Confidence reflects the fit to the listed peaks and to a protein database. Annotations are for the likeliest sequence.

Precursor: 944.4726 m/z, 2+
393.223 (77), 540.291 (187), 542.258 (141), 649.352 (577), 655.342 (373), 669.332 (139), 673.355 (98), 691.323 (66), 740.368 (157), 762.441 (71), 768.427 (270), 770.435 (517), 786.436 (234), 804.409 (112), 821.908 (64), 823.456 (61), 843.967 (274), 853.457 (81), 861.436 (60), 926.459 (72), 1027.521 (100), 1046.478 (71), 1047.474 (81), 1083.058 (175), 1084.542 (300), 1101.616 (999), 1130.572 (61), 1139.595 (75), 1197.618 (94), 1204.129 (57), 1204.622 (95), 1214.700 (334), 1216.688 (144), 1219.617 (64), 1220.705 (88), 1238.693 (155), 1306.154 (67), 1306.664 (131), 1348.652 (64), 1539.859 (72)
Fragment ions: y(10) (1084.542), y(4) (540.291), y(6) (740.368), y(5) (669.332), b(7) (804.409), y(9) (1027.521), y(11) (1197.618), y(7) (853.457), y(3) (393.223), b(6) (691.323), b(12) (1219.617), b(13) (1348.652), b(11)-H2O (1130.572), b(8) (861.436)
Sequence: FVLDSELGSSLAEFFAR
Confidence in the match: 99%
Formula: C87H130N20O27; Calculated monoisotopic mass: 1886.9414 Da; Mass error: -5.7 ppm; Intensity explained: 23%; Backbone bonds with an ion: 8 of 16; Order taken from the database: F1-E6, F15-R17

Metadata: The digestion used trypsin. Instrument: LTQ Orbitrap Velos; fragmentation: CID.